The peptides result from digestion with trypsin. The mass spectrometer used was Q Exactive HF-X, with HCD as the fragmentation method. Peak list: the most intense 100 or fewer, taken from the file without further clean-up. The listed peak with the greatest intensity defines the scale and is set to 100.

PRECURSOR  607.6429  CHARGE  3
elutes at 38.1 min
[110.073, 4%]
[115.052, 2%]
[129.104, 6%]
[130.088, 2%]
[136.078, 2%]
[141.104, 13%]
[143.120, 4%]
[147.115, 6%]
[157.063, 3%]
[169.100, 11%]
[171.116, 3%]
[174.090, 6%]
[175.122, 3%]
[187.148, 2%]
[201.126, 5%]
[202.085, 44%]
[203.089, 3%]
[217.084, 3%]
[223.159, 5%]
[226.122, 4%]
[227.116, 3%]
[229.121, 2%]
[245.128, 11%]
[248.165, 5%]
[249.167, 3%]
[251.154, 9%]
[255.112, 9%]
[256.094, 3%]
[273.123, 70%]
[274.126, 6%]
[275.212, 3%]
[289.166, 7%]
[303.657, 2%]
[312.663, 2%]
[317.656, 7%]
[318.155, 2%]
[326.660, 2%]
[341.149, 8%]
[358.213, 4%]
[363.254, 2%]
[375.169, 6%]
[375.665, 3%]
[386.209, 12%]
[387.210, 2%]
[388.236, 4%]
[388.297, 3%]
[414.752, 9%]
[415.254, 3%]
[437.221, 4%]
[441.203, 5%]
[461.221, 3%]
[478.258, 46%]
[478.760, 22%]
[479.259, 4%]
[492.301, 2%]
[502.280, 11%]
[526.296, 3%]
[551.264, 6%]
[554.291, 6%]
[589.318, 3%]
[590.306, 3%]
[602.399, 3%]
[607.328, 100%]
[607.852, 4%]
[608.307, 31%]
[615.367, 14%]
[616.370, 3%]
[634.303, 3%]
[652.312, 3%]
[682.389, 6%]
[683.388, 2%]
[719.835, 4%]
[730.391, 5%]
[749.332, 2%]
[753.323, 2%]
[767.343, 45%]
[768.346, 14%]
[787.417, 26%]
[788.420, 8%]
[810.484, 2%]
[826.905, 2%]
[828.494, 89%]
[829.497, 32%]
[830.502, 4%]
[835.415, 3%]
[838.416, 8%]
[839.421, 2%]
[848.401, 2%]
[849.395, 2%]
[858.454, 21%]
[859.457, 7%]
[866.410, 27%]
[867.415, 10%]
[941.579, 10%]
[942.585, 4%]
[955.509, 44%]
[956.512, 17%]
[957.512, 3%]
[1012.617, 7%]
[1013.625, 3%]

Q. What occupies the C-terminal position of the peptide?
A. R (arginine).

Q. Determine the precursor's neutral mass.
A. 1819.907 Da, from (m/z − 1.00728) × 3.

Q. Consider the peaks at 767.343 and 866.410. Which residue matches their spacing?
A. The distance between the peaks is 99.067, which fits the residue mass of valine (V), 99.068.

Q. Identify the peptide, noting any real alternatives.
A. HIGENTDVPAGDINVGGR
How sure: 0.99

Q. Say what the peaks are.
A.
- immonium H, 110.073
- int GG, 115.052
- int PA-CO, 141.104
- int IG-CO, 143.120
- int PA, 169.100
- int IG, 171.116
- y1, 175.122
- int DI-CO, 201.126
- int TD, 217.084
- a2, 223.159
- int PAG, 226.122
- int DI, 229.121
- b2, 251.154
- y3, 289.166
- b6-H2O²⁺, 317.656
- b6-H2O²⁺+i, 318.155
- b6²⁺, 326.660
- int PAGD, 341.149
- b7-H2O²⁺, 375.169
- b7-NH3²⁺, 375.665
- y4, 388.236
- b4, 437.221
- y10²⁺, 478.258
- y10²⁺+i, 478.760
- y10²⁺+2i, 479.259
- y5, 502.280
- b5, 551.264
- y6, 615.367
- y6+i, 616.370
- b6-H2O, 634.303
- b6, 652.312
- y7, 730.391
- b7-H2O, 749.332
- b7, 767.343
- b7+i, 768.346
- y8, 787.417
- y8+i, 788.420
- a8, 838.416
- a8+i, 839.421
- b8-H2O, 848.401
- y9, 858.454
- y9+i, 859.457
- b8, 866.410
- b8+i, 867.415
- y10, 955.509
- y10+i, 956.512
- y10+2i, 957.512
Apparently also in the isolation window: NSAIPEVDLKK (2+), giving y1 147.115, b2 202.085, b3 273.123, y2 275.212, b4 386.209, y3 388.297, y5 602.399, y7 828.494, y8 941.579, y9 1012.617